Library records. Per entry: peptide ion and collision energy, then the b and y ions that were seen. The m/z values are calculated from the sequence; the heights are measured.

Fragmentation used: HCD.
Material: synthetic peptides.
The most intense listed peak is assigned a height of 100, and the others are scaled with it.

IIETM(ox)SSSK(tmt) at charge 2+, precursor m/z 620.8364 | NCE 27
227.175	59	b2
356.218	28	b3
376.276	47	y1
392.707	18	y5++
443.231	59	y6++
457.266	17	b4
463.308	58	y2
507.752	49	y7++
550.340	61	y3
564.294	23	y8++
604.301	12	b5
637.372	100	y4
784.407	42	y5
885.455	48	y6
1014.497	43	y7

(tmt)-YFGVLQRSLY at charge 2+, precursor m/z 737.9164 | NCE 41
182.081	5	y1
295.165	3	y2
393.234	35	b1
468.269	6	y8++
538.298	9	y4
540.302	18	b2
547.321	16	b7++
590.837	5	b8++
597.323	59	b3
647.379	3	b9++
666.357	5	y5
696.392	100	b4
779.441	12	y6
809.476	48	b5
878.509	5	y7
935.531	23	y8
937.534	18	b6
1082.599	40	y9

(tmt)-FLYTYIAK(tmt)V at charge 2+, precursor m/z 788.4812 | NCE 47
377.239	100	b1
475.344	17	y2
490.323	59	b2
546.381	20	y3
653.386	35	b3
659.465	7	y4
754.434	34	b4
822.529	4	y5
917.497	9	b5
1030.581	5	b6

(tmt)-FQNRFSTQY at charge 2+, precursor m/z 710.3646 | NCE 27
182.081	6	y1
310.140	10	y2
377.239	24	b1
388.224	18	b4++
411.187	4	y3
461.758	8	b5++
498.219	2	y4
505.297	20	b2
555.798	19	b7++
619.340	13	b3
619.828	100	b8++
645.288	2	y5
775.441	5	b4
801.389	6	y6
915.432	9	y7
922.510	2	b5
1009.542	4	b6
1043.490	26	y8
1238.648	3	b8

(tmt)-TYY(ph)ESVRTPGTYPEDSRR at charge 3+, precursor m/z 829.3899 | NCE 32
175.119	100	y1
209.630	1	y3++
331.220	10	y2
380.191	3	y6++
418.252	43	y3
461.723	2	y7++
494.281	2	b2
533.279	8	y4
589.283	4	y10++
604.781	17	b7++
639.807	5	y11++
655.305	9	b8++
717.858	3	y12++
732.342	2	b10++
759.374	6	y6
767.392	3	y13++
810.908	6	y14++
864.398	6	b12++
866.353	8	b4
977.445	9	b14++
1034.959	36	b15++
1052.454	3	b6
1078.476	4	y17++
1156.525	25	b17++
1177.560	4	y10

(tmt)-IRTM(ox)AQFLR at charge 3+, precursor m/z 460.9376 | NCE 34
175.119	100	y1
218.139	2	y3++
250.181	19	b2++
282.169	2	y4++
288.203	11	y2
300.705	8	b3++
317.687	2	y5++
343.254	14	b1
374.223	4	b4++
409.741	7	b5++
435.271	52	y3
473.771	54	b6++
519.779	1	y8++
547.305	55	b7++
563.330	38	y4
603.847	15	b8++
634.367	29	y5
781.403	2	y6
946.534	2	b6
1093.603	2	b7

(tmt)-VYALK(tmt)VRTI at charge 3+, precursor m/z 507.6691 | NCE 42
132.102	7	y1
233.150	11	y2
329.239	39	b1
389.251	7	y3
423.292	4	y5++
479.834	3	y6++
488.319	10	y4
492.302	31	b2
515.353	7	y7++
517.344	100	b5++
563.339	52	b3
566.878	24	b6++
596.884	30	y8++
676.423	13	b4
845.577	4	y5
958.661	3	y6
1029.698	4	y7
1192.761	9	y8

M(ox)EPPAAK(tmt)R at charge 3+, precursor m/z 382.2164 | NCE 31
175.119	14	y1
277.085	3	b2
302.211	1	y3++
337.729	4	y4++
386.256	62	y5++
434.782	100	y6++
499.303	5	y7++
674.451	1	y4
771.504	5	y5

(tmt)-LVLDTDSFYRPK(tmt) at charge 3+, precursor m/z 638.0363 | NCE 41
237.168	7	y2++
315.218	3	y3++
343.254	54	b1
376.276	20	y1
396.750	6	y4++
442.323	42	b2
470.284	4	y5++
473.328	100	y2
513.800	93	y6++
555.407	19	b3
571.314	4	y7++
621.838	32	y8++
629.430	2	y3
670.434	42	b4
679.351	6	y9++
720.390	6	b10++
735.893	11	y10++
771.481	4	b5
785.427	18	y11++
792.493	3	y4
886.508	29	b6
939.561	2	y5
973.540	9	b7
1026.593	6	y6
1120.609	4	b8
1141.620	3	y7
1242.668	5	y8
1357.695	5	y9
1470.779	3	y10

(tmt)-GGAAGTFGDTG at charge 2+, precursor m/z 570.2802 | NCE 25
177.087	50	y2
292.114	4	y3
349.135	3	y4
415.250	16	b3
486.287	23	b4
496.204	13	y5
543.309	18	b5
644.357	100	b6
791.425	65	b7
848.446	42	b8
963.473	63	b9

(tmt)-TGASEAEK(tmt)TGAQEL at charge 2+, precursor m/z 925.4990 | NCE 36
132.102	10	y1
261.145	2	y2
331.218	87	b1
388.239	48	b2
389.203	4	y3
459.276	59	b3
546.308	30	b4
616.848	64	b8++
618.309	4	y6
667.372	44	b9++
675.351	56	b5
695.883	61	b10++
731.401	75	b11++
746.388	30	b6
795.430	100	b12++
859.952	92	b13++
875.431	45	b7
975.567	30	y7
1104.610	16	y8
1175.647	21	y9
1304.690	11	y10
1333.736	2	b9
1390.758	2	b10
1391.722	7	y11
1461.795	2	b11
1462.759	2	y12
1519.780	6	y13

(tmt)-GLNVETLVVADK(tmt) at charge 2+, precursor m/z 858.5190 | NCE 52
287.192	81	b1
376.276	34	y1
400.276	50	b2
491.303	5	y2
514.319	100	b3
562.340	8	y3
613.387	28	b4
661.408	4	y4
715.427	4	y11++
742.430	41	b5
843.477	18	b6
956.561	3	b7